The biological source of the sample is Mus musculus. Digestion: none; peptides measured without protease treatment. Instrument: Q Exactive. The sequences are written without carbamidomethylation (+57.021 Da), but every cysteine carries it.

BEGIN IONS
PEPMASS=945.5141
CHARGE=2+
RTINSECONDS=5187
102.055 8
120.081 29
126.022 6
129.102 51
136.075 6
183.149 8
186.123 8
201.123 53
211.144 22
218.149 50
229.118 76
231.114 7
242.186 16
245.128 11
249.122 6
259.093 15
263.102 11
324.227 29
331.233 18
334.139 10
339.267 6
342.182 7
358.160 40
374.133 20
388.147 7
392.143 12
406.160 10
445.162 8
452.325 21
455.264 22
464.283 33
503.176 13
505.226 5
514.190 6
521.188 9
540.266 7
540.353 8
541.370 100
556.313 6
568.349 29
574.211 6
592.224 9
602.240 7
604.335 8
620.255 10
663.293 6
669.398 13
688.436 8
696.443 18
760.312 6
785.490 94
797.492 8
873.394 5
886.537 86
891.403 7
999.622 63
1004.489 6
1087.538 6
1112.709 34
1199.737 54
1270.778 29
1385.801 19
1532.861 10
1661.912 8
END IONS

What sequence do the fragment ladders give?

The precursor appears at m/z 945.5141 with charge 2+; its neutral mass is 1889.014 Da.

Starting from water plus a proton (19.018), the y series reads from the C-terminus:
y2 218.149: +199.131 = a gap consistent with A + K
y3 331.233: +113.084 = L/I
y5 541.370: +210.137 = a gap consistent with L/I + P
y6 688.436: +147.066 = F
y7 785.490: +97.054 = P
y8 886.537: +101.047 = T
y9 999.622: +113.085 = L/I
y10 1112.709: +113.087 = L/I
y11 1199.737: +87.028 = S
y12 1270.778: +71.041 = A
y13 1385.801: +115.023 = D
y14 1532.861: +147.060 = F
y15 1661.912: +129.051 = E
MH+ minus the last y ion: 228.11 = a gap consistent with D + L/I, or E + V, or M + P

b ions in order from the N-terminus, measured from a proton (1.007):
b2 229.118: +228.111 = a gap consistent with D + L/I, or E + V, or M + P
b3 358.160: +129.042 = E
b4 505.226: +147.066 = F
b5 620.255: +115.029 = D
b(n) 891.403: +271.148 = a gap consistent with D + R
b(n) 1004.489: +113.086 = L/I

The steps fix [gap 228.111]EFDASLLTPF[gap 210.137]L[gap 199.131], where a mass stands for residues that they leave open. L = Leu or Ile.

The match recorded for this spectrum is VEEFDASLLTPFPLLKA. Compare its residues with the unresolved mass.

VE accounts for the 228.111 gap (calc. 228.111).
PL accounts for the 210.137 gap (calc. 210.137).
KA accounts for the 199.131 gap (calc. 199.132).
The peptide's calculated mass is 1889.019 Da.

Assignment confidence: secure, 99%
Peak annotations:
102.055: imm(E)
120.081: imm(F)
183.149: int. PL-CO
201.123: a2
211.144: int. PL
218.149: y2
229.118: b2
242.186: int. LK
245.128: int. PF
259.093: int. EE
263.102: int. FD
324.227: int. PLL
331.233: y3
334.139: int. FDA
342.182: int. PFP
358.160: b3
374.133: int. EFD-H2O
388.147: int. EEF-H2O
392.143: int. EFD
406.160: int. EEF
452.325: int. PLLK
455.264: int. PFPL
505.226: b4
521.188: int. EEFD
541.370: y5
568.349: int. PFPLL
602.240: b5-H2O
620.255: b5
688.436: y6
696.443: int. PFPLLK
760.312: b7-H2O
785.490: y7
873.394: b8-H2O
886.537: y8
891.403: b8
999.622: y9
1004.489: b9
1087.538: b10-H2O
1112.709: y10
1199.737: y11
1270.778: y12
1385.801: y13
1532.861: y14
1661.912: y15